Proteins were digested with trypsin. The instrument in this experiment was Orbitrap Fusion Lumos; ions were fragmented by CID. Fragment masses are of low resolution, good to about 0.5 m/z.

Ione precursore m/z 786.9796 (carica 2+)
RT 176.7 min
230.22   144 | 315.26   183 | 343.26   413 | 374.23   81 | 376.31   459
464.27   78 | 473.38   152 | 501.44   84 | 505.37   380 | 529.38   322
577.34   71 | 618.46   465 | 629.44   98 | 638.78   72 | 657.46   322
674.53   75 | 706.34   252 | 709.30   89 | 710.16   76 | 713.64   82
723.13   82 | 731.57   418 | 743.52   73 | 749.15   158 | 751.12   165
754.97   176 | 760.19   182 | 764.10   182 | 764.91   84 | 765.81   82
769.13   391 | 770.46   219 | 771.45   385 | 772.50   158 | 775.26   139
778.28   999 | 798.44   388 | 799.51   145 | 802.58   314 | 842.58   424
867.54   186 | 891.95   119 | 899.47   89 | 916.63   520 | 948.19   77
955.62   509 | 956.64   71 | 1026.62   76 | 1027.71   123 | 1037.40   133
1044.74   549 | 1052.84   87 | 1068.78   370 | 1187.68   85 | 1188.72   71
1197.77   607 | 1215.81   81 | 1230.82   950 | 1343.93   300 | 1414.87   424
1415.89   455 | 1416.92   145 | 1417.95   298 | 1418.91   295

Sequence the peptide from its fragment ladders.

The precursor ion (m/z 786.9796, charge 2+) has a neutral mass of 1571.945 Da.

y series, reading in from the C-terminus, initial value water plus a proton (19.018):
y1 376.31: +357.29 = K(+229.16)
y2 505.37: +129.06 = E
y3 618.46: +113.09 = L/I
y4 731.57: +113.11 = L/I
y5 802.58: +71.01 = A
y6 916.63: +114.05 = N
y7 1044.74: +128.11 = Q
y8 1230.82: +186.08 = W
Taking the last y ion from MH+ leaves 342.13 = L/I with the terminal +229.16

b series from the N-terminal end, starting value H+ (1.007):
b1 343.26: +342.25 = L/I with the terminal +229.16
b2 529.38: +186.12 = W
b3 657.46: +128.08 = Q
b4 771.45: +113.99 = N
b5 842.58: +71.13 = A
b6 955.62: +113.04 = L/I
b7 1068.78: +113.16 = L/I
b8 1197.77: +128.99 = E
Gap between the last b ion and the whole peptide (MH+, less water): 357.17 = K(+229.16)

The matched peptide is [TMT6plex]-LWQNALLEK[TMT6plex], calculated mass 1571.944 Da. The masses do not tell L from I, so that choice is not read from the ladders.

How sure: confident, 99%
Identified fragments:
- a(1), 315.26
- b(1), 343.26
- y(1), 376.31
- a(2), 501.44
- y(2), 505.37
- b(2), 529.38
- y(3), 618.46
- a(3), 629.44
- b(3), 657.46
- y(4), 731.57
- a(4), 743.52
- b(4), 771.45
- b(4) iso1, 772.50
- parent-H2O 2+, 778.28
- y(5), 802.58
- b(5), 842.58
- y(6), 916.63
- b(6), 955.62
- b(6) iso1, 956.64
- y(7)-H2O, 1026.62
- y(7)-NH3, 1027.71
- y(7), 1044.74
- b(7), 1068.78
- b(8), 1197.77
- y(8), 1230.82